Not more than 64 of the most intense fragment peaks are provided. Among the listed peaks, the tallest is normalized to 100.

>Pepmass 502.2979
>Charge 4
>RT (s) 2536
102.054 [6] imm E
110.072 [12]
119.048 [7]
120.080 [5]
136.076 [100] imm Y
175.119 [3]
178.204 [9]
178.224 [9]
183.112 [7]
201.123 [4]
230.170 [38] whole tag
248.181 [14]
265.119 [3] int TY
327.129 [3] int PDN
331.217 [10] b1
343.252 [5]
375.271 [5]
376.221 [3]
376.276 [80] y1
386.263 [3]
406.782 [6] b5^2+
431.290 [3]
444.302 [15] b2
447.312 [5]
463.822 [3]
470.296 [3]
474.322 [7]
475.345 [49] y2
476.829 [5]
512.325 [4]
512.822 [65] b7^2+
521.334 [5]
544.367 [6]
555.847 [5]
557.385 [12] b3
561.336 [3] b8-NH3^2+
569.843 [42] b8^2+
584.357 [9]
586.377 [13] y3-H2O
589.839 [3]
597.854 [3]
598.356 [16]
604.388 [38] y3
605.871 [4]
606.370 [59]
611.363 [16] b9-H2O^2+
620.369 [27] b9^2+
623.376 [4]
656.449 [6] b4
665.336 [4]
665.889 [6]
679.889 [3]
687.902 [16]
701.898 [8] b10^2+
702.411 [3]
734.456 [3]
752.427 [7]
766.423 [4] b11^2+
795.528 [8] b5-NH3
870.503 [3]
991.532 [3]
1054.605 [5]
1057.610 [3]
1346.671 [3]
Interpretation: (+229.16)-TLIVRPDNTYEVK(+229.16)
Confidence: confident, 99%
Modified residues: a TMT 6/10/11-plex tag on the N-terminus and a TMT 6/10/11-plex tag on K13
Theoretical neutral mass: 2005.1614 Da
Source protein: Calreticulin (Calr, P14211)
Location: 173-185

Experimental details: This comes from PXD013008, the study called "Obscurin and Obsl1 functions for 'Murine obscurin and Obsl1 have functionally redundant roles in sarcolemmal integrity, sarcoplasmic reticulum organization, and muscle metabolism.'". Origin (species): Mus musculus. Experimental condition: run type: fraction series; material: soleus muscle. Digest: trypsin. Instrument: LTQ Orbitrap Elite; fragmentation: HCD.